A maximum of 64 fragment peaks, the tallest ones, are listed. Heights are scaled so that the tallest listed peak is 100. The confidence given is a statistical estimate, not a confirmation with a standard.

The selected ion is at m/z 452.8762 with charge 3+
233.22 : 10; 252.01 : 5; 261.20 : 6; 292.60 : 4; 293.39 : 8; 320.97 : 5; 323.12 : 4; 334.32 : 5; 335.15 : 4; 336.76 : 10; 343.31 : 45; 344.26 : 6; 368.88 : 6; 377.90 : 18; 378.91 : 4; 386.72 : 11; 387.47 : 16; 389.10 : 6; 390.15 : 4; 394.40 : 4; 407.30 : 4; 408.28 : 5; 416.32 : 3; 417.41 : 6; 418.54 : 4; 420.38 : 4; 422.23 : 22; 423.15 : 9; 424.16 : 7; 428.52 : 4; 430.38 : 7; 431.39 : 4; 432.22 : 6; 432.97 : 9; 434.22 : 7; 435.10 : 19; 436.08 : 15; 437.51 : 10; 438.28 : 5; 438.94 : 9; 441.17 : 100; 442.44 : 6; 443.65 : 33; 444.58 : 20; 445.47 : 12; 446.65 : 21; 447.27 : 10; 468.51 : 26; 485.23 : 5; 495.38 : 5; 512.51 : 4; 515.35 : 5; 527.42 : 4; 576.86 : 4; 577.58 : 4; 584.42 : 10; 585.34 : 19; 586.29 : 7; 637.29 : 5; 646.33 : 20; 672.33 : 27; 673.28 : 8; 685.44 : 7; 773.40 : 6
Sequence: RPAC(+57.02)VTSYSC(+57.02)R
Confidence: 0.99
PTMs: carbamidomethylation on C4 and carbamidomethylation on C10 | Chemical formula: C54H89N19O18S2 | Precursor error: -0.5 ppm | Share of listed intensity explained: 35% | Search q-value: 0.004 | Measured neutral mass: 1355.607 Da
Ions assigned: y3 = 422.23, y4 = 585.34, y5 = 672.33, y5 2+ = 336.76, y6 = 773.40, y6 2+ = 387.47, b4 = 485.23, b5 = 584.42, b6 = 685.44, b6 2+ = 343.31, b7 2+ = 386.72, b8 2+ = 468.51, b7-H2O 2+ = 377.90, parent-H2O 3+ = 447.27, y4 isotope = 586.29, y5 isotope = 673.28

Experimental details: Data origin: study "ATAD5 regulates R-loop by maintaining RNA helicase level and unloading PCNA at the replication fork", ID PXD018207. Sample source (organism): Homo sapiens. Sample conditions: strain: HEK293T; material: nuclear extract; extract: Strep-Tactin pull-down. Peptides were generated by digestion with trypsin. Acquired on Orbitrap Fusion Lumos with CID. Expect fragment mass errors of up to 0.5 m/z.